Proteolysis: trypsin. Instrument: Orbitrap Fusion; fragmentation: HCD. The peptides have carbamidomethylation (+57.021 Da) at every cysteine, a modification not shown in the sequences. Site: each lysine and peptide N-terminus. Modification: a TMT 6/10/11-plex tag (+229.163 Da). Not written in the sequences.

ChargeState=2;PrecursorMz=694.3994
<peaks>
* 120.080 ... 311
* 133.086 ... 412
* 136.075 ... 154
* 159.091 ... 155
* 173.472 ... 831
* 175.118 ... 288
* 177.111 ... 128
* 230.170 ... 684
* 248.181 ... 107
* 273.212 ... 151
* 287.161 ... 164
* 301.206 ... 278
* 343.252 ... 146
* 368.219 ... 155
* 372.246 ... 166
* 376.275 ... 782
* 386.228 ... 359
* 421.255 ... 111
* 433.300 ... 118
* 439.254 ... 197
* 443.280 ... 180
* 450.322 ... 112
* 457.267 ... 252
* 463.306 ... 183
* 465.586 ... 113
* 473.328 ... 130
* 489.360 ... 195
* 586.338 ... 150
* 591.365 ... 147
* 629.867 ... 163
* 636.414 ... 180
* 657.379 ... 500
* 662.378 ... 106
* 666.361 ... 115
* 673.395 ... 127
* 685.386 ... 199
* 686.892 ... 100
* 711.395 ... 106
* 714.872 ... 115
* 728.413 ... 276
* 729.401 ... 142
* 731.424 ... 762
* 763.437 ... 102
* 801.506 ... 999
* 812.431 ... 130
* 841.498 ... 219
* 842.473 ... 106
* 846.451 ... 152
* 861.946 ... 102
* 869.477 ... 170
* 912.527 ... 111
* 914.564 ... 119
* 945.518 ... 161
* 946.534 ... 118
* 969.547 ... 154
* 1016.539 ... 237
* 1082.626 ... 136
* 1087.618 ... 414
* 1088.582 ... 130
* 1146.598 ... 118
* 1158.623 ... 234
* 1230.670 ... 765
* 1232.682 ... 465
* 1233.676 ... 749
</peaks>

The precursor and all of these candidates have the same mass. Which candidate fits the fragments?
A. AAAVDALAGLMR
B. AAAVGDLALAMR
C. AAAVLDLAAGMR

A. Matched ions (b and y): 14 for A, 8 for B and 8 for C.

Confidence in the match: 0.99
Peak annotations: 175.118 = y1 | 230.170 = whole tag | 273.212 = a1 | 301.206 = b1 | 372.246 = b2 | 443.280 = b3 | 657.379 = b5 | 685.386 = prec-H2O^2+ | 728.413 = b6 | 731.424 = y7 | 841.498 = b7 | 846.451 = y8 | 912.527 = b8 | 945.518 = y9 | 969.547 = b9 | 1016.539 = y10 | 1082.626 = b10